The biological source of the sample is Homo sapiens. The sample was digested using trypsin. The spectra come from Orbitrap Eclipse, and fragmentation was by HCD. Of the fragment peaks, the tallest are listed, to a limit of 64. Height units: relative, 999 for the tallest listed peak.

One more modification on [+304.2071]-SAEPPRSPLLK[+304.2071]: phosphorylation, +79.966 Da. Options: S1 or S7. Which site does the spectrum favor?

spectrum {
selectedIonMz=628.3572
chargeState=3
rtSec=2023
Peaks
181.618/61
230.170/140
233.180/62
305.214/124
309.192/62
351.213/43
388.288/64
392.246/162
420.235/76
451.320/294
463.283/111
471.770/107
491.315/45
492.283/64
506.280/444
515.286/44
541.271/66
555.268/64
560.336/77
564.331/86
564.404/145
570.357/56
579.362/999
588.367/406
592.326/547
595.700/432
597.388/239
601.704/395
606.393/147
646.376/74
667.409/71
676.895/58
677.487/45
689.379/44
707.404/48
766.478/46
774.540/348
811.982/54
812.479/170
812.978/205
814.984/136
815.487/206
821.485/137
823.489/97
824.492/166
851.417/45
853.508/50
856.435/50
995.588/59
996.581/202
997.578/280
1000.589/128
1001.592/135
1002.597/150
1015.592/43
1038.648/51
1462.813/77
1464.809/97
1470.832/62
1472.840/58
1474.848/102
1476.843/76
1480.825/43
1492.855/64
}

The residue carrying it is S7: [+304.2071]-SAEPPRS[+79.9663]PLLK[+304.2071]. S7 accounts for b1 at 392.246, b2 at 463.283 and b3 at 592.326, which S1 cannot do.

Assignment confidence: firm, 99%
Assigned peaks: tag ion 305.214 | PPR internal 351.213 | b1 392.246 | y1 451.320 | b2 463.283 | b6++ 471.770 | b7-H3PO4++ 506.280 | b7++ 555.268 | a3 564.331 | y2 564.404 | b3 592.326 | precursor-H3PO4+++ 595.700 | y8-H3PO4++ 597.388 | y8++ 646.376 | y3 677.487 | b4 689.379 | y4 774.540